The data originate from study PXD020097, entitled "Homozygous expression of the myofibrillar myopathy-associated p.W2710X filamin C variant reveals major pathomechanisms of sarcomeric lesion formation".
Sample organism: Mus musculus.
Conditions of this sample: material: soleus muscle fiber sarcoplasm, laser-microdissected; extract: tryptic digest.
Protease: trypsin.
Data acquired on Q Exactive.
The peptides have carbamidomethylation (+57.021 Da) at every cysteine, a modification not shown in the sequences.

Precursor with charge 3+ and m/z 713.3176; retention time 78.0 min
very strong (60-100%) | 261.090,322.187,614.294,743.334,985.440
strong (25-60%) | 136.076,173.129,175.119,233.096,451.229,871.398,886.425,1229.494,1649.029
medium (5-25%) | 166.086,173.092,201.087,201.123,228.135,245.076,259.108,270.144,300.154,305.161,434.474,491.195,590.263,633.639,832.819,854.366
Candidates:
#1 MEFTVTSLDENQEYEFR, almost certain, 99%
Modifications: none | Theoretical neutral mass: 2136.9310 Da | Error: -0.0 ppm | Explained intensity: 77% | Bonds covered: 9 of 16 | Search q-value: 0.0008 | From protein: Titin (Ttn, A2ASS6) | Location: 20349-20365 | Protein's organism: Mus musculus | Precursor neutral mass: 2136.931 Da
Peak labels:
ion	m/z
y1	175.119
y2	322.187
y3	451.229
y4	614.294
y5	743.334
y6	871.398
y7	985.440
y9	1229.494
b2	261.090
y2-NH3	305.161
y6-NH3	854.366
b4-H2O	491.195
b5-H2O	590.263
a2	233.096
int(TV-CO)	173.129
int(TV)	201.123
int(DE)	245.076
imm. Y	136.076